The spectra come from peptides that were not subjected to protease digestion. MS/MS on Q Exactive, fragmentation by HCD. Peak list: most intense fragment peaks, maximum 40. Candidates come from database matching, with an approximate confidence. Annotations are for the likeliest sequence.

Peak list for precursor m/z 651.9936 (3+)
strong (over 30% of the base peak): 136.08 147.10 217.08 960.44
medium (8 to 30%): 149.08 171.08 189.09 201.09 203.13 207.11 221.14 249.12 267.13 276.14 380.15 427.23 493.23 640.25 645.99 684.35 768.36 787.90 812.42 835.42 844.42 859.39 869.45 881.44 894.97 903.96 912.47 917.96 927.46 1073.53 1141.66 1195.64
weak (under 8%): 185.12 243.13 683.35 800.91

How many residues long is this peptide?
16 amino acid residues.

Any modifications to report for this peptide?
Modified: yes (oxidation on M5).

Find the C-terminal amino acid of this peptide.
Threonine [T].

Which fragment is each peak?
136.08 (immonium Y), 189.09 (a2), 217.08 (b2), 249.12 (y2-H2O), 267.13 (y2), 276.14 (internal-M[Oxidation]K), 380.15 (b3), 493.23 (b4), 645.99 (prec-H2O 3+), 768.36 (b6), 800.91 (b13 2+), 835.42 (b14-H2O 2+), 844.42 (b14 2+), 859.39 (y7), 869.45 (y14 2+), 881.44 (b7), 917.96 (b15 2+), 960.44 (y8), 1073.53 (y9)

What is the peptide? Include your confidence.
TDYLM[Oxidation]KILTERGYSFT (0.99)

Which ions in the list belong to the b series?
b2, b3, b4, b6, b7, b13, b14 and b15.

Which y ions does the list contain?
y2, y7, y8, y9 and y14.

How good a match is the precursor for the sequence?
With a calculated m/z of 651.9924, the error comes to +1.8 ppm.